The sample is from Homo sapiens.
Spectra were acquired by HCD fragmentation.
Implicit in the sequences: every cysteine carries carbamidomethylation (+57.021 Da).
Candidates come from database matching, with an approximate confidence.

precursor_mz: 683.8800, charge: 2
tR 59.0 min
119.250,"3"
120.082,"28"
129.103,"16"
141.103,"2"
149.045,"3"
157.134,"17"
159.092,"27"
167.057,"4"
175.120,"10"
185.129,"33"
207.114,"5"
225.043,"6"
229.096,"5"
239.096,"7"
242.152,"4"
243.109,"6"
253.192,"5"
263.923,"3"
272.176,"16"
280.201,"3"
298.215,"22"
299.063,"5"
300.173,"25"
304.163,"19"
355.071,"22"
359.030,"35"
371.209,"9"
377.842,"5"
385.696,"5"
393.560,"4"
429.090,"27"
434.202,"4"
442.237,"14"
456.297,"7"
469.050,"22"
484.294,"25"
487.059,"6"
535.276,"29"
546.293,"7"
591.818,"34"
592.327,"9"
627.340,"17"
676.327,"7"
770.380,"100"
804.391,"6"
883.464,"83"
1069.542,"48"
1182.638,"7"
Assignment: LALWLSHLEER 99%
PTMs: none | Cleavages seen: 8 of 10 | From protein: Protein Smaug homolog 2 (SAMD4B, Q5PRF9) | Position in protein: 143-153 | Species: Homo sapiens | Order not shown by the fragments: S6-H7, L8-E9
Matched peaks:
119.250,"3" [none]
120.082,"28" [none]
129.103,"16" [none]
141.103,"2" [none]
149.045,"3" [none]
157.134,"17" [a2]
159.092,"27" [Imm-W]
167.057,"4" [none]
175.120,"10" [y1]
185.129,"33" [b2]
207.114,"5" [none]
225.043,"6" [none]
229.096,"5" [none]
239.096,"7" [none]
242.152,"4" [none]
243.109,"6" [none]
253.192,"5" [none]
263.923,"3" [none]
272.176,"16" [internal LW-CO]
280.201,"3" [b3-H2O]
298.215,"22" [b3]
299.063,"5" [none]
300.173,"25" [internal LW]
304.163,"19" [y2]
355.071,"22" [none]
359.030,"35" [none]
371.209,"9" [internal ALW]
377.842,"5" [none]
385.696,"5" [y6^2+]
393.560,"4" [none]
429.090,"27" [none]
434.202,"4" [none]
442.237,"14" [y7^2+]
456.297,"7" [a4]
469.050,"22" [none]
484.294,"25" [b4]
487.059,"6" [none]
535.276,"29" [y8^2+]
546.293,"7" [y4]
591.818,"34" [y9^2+]
592.327,"9" [none]
627.340,"17" [y10^2+]
676.327,"7" [none]
770.380,"100" [y6]
804.391,"6" [none]
883.464,"83" [y7]
1069.542,"48" [y8]
1182.638,"7" [y9]